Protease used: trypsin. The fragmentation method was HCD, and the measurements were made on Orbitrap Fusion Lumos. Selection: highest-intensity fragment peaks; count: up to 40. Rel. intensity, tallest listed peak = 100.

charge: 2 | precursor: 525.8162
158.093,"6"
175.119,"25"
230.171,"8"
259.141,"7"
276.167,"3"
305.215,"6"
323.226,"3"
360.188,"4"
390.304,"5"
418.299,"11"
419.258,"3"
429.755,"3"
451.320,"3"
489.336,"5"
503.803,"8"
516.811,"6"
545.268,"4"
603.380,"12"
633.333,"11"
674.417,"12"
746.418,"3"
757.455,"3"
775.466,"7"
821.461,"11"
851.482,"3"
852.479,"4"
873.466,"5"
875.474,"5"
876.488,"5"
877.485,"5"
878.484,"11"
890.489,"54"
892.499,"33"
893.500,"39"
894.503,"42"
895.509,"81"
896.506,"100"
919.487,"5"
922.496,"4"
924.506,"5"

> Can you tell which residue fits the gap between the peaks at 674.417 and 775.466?
Gap: 101.049 | Match: threonine (T) | Residue mass: 101.048

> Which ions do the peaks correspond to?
{"158.093": "y_1-17", "175.119": "y_1", "259.141": "y_2-17", "276.167": "y_2", "305.215": "intact tag", "360.188": "y_3-17", "390.304": "a_1", "418.299": "b_1", "489.336": "b_2", "516.811": "parent-18^2+", "545.268": "y_5-17", "603.380": "b_3", "633.333": "y_6", "674.417": "b_4", "757.455": "b_5-18", "775.466": "b_5"}

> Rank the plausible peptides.
1) [+304.2071]-IANATTR - near certain, 99%

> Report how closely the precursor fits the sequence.
Theoretical m/z = 525.8150, thus error = +2.3 ppm.

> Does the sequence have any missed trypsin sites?
No, none.